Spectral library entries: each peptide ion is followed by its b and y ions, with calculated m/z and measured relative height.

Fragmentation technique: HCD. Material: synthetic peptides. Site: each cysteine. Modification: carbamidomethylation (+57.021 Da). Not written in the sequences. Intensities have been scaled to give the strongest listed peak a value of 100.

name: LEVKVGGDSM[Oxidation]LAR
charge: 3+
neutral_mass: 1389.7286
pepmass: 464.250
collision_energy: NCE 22
msms:
  - [175.12, 1, "y1"]
  - [243.13, 27, "b2"]
  - [246.16, 4, "y2"]
  - [253.64, 2, "y4 2+"]
  - [297.16, 5, "y5 2+"]
  - [342.20, 2, "b3"]
  - [359.24, 8, "y3"]
  - [399.72, 1, "b8 2+"]
  - [461.23, 1, "y9 2+"]
  - [506.28, 3, "y4"]
  - [516.76, 2, "b10 2+"]
  - [525.27, 14, "y10 2+"]
  - [574.81, 100, "y11 2+"]
  - [593.31, 3, "y5"]
  - [639.33, 41, "y12 2+"]
  - [798.44, 3, "b8"]
  - [822.38, 5, "y8"]
  - [885.47, 1, "b9"]
  - [921.45, 6, "y9"]

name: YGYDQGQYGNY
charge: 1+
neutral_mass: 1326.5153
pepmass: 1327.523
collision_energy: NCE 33
msms:
  - [182.08, 4, "y1"]
  - [221.09, 57, "b2"]
  - [296.12, 31, "y2"]
  - [353.15, 23, "y3"]
  - [384.16, 38, "b3"]
  - [499.18, 100, "b4"]
  - [516.21, 55, "y4"]
  - [627.24, 35, "b5"]
  - [644.27, 6, "y5"]
  - [684.26, 35, "b6"]
  - [701.29, 45, "y6"]
  - [812.32, 24, "b7"]
  - [975.38, 6, "b8"]
  - [1032.41, 3, "b9"]
  - [1146.45, 2, "b10"]

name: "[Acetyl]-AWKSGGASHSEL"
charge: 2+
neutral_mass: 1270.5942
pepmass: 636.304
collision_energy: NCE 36
msms:
  - [132.10, 11, "y1"]
  - [300.13, 25, "b2"]
  - [348.18, 12, "y3"]
  - [428.23, 6, "b3"]
  - [462.72, 31, "b9 2+"]
  - [485.24, 55, "y4"]
  - [486.74, 19, "y10 2+"]
  - [506.24, 31, "b10 2+"]
  - [515.26, 23, "b4"]
  - [570.76, 12, "b11 2+"]
  - [572.27, 32, "y5"]
  - [579.78, 10, "y11 2+"]
  - [643.30, 10, "y6"]
  - [700.34, 18, "b7"]
  - [757.35, 34, "y8"]
  - [787.37, 12, "b8"]
  - [844.38, 100, "y9"]
  - [924.43, 12, "b9"]
  - [972.47, 36, "y10"]

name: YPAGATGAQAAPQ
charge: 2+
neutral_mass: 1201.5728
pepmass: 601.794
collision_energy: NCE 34
msms:
  - [147.08, 23, "y1"]
  - [244.13, 100, "y2"]
  - [261.12, 1, "b2"]
  - [315.17, 3, "y3"]
  - [460.22, 2, "b5"]
  - [561.27, 1, "b6"]
  - [618.29, 2, "b7"]
  - [689.33, 3, "b8"]
  - [817.38, 4, "b9"]
  - [888.42, 3, "b10"]
  - [959.46, 2, "b11"]